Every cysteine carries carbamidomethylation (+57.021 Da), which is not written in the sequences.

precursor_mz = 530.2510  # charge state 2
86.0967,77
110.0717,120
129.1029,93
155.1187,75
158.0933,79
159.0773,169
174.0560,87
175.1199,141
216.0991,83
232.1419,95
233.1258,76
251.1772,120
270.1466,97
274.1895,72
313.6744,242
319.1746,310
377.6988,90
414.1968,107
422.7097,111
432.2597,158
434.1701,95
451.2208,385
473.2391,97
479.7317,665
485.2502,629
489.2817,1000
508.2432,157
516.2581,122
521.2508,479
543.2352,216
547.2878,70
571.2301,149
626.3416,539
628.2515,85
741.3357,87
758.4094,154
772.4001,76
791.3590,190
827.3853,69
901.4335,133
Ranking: {"TGGW[Dioxidation]HGLSGR": "probable, 90%"}
Modifications: dioxidation on W4 | Chemical formula: C44H66N16O15 | Precursor mass error: -1.8 ppm | Intensity explained: 72% | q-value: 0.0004 | Neutral mass: 1058.487 Da | Residues whose order the peaks leave open: none
Explained peaks: y5 = 489.28, y9 2+ = 479.73, y6 = 626.34, p-H2O 2+ = 521.25, y8 2+ = 451.22, y3 = 319.17, y6 2+ = 313.67, a5 = 543.24, b2 = 159.08, y4 = 432.26, b5 = 571.23, y1 = 175.12, y8 = 901.43, immonium H = 110.07, y7 2+ = 422.71, y7-NH3 2+ = 414.20, y2 = 232.14, b4 = 434.17, b7 = 741.34, b6 = 628.25, b3 = 216.10, y1-NH3 = 158.09, immonium L/I = 86.10, y7-NH3 = 827.39

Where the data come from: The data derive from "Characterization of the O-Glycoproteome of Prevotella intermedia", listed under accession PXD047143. Species of origin: Prevotella intermedia ATCC 25611 = DSM 20706. Recorded for this sample: strain: ATCC 25611. Protease: trypsin. Acquisition was done on Orbitrap Fusion Lumos.